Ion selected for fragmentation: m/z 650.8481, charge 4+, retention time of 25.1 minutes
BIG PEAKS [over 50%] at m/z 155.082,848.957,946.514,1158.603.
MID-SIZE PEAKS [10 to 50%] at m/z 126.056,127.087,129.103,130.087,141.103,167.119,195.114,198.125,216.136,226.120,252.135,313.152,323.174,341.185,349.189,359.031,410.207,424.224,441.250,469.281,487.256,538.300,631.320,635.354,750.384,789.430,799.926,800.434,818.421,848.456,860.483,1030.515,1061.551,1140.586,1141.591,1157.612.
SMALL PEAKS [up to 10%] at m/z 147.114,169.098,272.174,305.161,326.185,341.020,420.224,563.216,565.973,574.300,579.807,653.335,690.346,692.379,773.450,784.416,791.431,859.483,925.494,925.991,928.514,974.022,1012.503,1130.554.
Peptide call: APPSSSKPGPPPQSKPNSSFRPPQK (fairly confident)
PTMs: none; Molecular formula: C115H182N34O35; Calculated mass: 2599.3507 Da; Mass error: +4.8 ppm; Bond coverage: 6 of 24; Observed mass: 2599.363 Da; Order not fixed by the main ion series: A1-P2, P3-K15, P16-N17, S19-R21, P22-Q24
Assigned peaks:
- 147.114: y1+
- 469.281: y4+
- 859.483: y7+
- 946.514: y8+
- 1157.612: y10+
- 169.098: b2+
- 129.103: y1-H2O+
- 130.087: y1-NH3+
- 1140.586: y10-NH3+
- 141.103: a2+
- 1141.591: y10-NH3+ isotope

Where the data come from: Sample source (organism): Homo sapiens. Frag. method: HCD.